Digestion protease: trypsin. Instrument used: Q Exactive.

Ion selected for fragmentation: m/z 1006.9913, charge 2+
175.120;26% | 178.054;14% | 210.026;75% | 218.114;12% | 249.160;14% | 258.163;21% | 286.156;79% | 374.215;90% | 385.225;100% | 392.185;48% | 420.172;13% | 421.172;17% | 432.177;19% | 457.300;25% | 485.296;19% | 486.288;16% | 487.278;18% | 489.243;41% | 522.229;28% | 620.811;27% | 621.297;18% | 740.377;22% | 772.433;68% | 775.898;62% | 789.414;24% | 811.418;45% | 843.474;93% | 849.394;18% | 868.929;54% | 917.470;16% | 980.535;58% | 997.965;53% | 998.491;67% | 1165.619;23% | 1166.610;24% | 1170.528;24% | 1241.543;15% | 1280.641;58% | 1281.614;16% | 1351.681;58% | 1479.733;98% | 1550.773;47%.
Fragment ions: 175.120 [y1], 374.215 [y3], 489.243 [y4], 772.433 [y7], 843.474 [y8], 980.535 [y9], 1165.619 [y11], 1280.641 [y12], 1351.681 [y13], 1479.733 [y15], 740.377 [y15^2+], 1550.773 [y16], 775.898 [y16^2+], 811.418 [y17^2+], 868.929 [y18^2+], 392.185 [b3], 1170.528 [b12], 1241.543 [b13], 621.297 [b13^2+], 286.156 [y2-NH3], 249.160 [a2], 998.491 [precursor-NH3^2+], 421.172 [int YDAA]
Best candidate: LYDAAGAADNAHAGLLDAQR (99%)
PTMs: none | Error: -1.5 ppm | Backbone bonds with an ion: 13 of 19 | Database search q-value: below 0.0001 | Observed mass: 2011.968 Da